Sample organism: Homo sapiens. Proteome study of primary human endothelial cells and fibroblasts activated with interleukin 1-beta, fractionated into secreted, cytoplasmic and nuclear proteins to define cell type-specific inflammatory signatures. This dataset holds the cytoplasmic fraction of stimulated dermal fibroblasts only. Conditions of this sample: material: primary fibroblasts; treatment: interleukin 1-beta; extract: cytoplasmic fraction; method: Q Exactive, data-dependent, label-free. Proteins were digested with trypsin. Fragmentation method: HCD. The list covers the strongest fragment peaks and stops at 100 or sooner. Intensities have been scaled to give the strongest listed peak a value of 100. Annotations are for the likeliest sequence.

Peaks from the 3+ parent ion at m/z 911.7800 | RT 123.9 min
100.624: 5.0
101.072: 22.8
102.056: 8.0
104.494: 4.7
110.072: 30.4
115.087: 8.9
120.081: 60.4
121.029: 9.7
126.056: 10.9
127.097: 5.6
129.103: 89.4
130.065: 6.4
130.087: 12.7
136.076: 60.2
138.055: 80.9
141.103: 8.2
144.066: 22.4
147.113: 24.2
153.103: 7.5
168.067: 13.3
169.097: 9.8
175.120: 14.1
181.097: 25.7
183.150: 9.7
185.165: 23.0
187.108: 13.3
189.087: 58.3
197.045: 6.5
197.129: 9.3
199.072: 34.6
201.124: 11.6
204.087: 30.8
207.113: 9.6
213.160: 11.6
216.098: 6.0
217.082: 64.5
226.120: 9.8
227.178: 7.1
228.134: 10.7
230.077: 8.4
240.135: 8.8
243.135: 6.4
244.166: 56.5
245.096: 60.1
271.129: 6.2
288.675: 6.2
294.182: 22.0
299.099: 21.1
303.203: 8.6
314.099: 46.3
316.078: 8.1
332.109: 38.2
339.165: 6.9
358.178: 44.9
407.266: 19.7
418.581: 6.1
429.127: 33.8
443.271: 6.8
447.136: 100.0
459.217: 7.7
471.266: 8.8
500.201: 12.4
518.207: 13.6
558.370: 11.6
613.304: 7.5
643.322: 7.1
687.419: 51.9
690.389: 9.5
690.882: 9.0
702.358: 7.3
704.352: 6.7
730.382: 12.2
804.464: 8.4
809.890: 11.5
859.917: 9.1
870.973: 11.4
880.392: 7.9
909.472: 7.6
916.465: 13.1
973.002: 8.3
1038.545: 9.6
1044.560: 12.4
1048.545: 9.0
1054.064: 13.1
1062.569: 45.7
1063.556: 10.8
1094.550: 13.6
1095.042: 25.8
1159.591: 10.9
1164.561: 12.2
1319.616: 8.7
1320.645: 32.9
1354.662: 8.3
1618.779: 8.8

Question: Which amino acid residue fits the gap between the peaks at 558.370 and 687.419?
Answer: Spacing 129.049 -> glutamate (E), residue mass 129.043.

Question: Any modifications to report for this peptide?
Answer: Yes, record oxidation on M7 and carbamidomethylation on C14.

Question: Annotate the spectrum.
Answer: 147.113 y1 +K, 303.203 y3 +VG, 558.370 y5 +RV, 687.419 y6 +E, 1044.560 y9 +LED, 1159.591 y10 +D, 1319.616 y11 +C[+57.0215], 1618.779 y14 +GNK, 809.890 y14(2+), 1094.550 y19(2+), 217.082 b2 +DT, 332.109 b3 +D, 447.136 b4 +D, 129.103 y1-18, 130.087 y1-17, 187.108 y2-17, 199.072 b2-18, 314.099 b3-18, 429.127 b4-18, 189.087 a2, 358.178 internal-PM[+15.9949]I, 102.056 imm(E)

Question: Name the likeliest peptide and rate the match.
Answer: DTDDVPM[+15.9949]ILVGNKC[+57.0215]DLEDERVVGK (prob. 0.90)

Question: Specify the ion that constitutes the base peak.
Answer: The annotation at m/z 447.136 is b4, which stands for the first 4 residues (DTDD), charge 1+.

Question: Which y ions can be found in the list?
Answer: y1, y3, y5, y6, y9, y10, y11, y14 and y19.

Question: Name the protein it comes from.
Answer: Ras-related protein Rap-1b (RAP1B, P61224), residues 105 to 128 (shared; other genes: 1).

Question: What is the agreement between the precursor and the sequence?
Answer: Computed m/z 911.7738, giving +6.8 ppm error.